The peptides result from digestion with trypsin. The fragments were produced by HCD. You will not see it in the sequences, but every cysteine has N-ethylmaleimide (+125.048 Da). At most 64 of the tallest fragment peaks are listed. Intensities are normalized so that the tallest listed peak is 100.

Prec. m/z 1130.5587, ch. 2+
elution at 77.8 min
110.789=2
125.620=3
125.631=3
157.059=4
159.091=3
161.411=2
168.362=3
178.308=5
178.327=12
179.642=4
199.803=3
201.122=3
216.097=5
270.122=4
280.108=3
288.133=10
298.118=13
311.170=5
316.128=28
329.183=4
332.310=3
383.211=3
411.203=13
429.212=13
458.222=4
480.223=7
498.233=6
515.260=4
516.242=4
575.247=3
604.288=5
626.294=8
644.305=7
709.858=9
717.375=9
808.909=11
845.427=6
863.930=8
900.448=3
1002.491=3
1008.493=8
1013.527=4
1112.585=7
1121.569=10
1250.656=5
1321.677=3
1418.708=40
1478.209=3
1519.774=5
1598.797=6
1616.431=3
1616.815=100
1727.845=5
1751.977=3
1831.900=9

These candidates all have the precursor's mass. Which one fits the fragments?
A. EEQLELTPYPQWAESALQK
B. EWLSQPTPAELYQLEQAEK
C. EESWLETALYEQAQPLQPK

Answer: B
Matched b and y ions per candidate: 0 for A, 16 for B and 0 for C.

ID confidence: 0.99
Fragment assignments:
m/z 159.091: immonium W
m/z 201.122: int(LS)
m/z 216.097: int(SQ)
m/z 288.133: a2
m/z 298.118: b2-18
m/z 316.128: b2
m/z 329.183: y3-18
m/z 411.203: b3-18
m/z 429.212: b3
m/z 458.222: y4-17
m/z 498.233: b4-18
m/z 515.260: int(WLSQ)
m/z 516.242: b4
m/z 604.288: y5
m/z 626.294: b5-18
m/z 644.305: b5
m/z 709.858: y12^2
m/z 717.375: y6
m/z 808.909: y14^2
m/z 845.427: y7
m/z 863.930: y15-18^2
m/z 1008.493: y8
m/z 1121.569: y9
m/z 1321.677: y11
m/z 1418.708: y12
m/z 1519.774: y13
m/z 1598.797: y14-18
m/z 1616.815: y14
m/z 1727.845: y15-17
m/z 1831.900: y16